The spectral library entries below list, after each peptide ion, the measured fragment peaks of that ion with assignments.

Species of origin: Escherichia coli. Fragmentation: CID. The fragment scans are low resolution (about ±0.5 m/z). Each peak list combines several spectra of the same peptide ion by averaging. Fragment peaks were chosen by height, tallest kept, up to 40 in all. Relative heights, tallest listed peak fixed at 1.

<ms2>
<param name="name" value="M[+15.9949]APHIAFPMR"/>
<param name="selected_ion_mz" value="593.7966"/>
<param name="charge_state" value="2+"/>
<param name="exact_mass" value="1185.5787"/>
<mzs>235.1 403.3 436.3 441.3 453.2 459.3 474.3 476.0 484.9 485.8 492.6 502.2 538.2 548.0 549.3 550.3 551.3 558.3 562.0 563.0 566.2 567.3 573.5 575.5 576.2 577.2 582.7 585.0 586.0 621.3 622.3 637.3 734.4 735.4 781.7 784.3 785.3 871.3 968.4 969.4</mzs>
<intensities>0.143 0.204 0.071 0.070 0.059 0.050 0.047 0.054 1.000 0.058 0.229 0.064 0.096 0.070 0.055 0.254 0.070 0.045 0.756 0.133 0.202 0.058 0.050 0.060 0.139 0.141 0.172 0.250 0.076 0.469 0.133 0.144 0.236 0.087 0.056 0.136 0.050 0.082 0.211 0.099</intensities>
<annotation>"" "y3" "" "" "b4" "" "" "" "y8²⁺" "" "" "" "" "" "" "y4" "y4 13C" "" "" "" "b5" "b5 13C" "" "" "" "" "" "precursor-H2O²⁺" "" "y5" "y5 13C" "b6" "y6" "y6 13C" "" "b7" "b7 13C" "y7" "y8" "y8 13C"</annotation>
</ms2>
Estimated confidence: 99%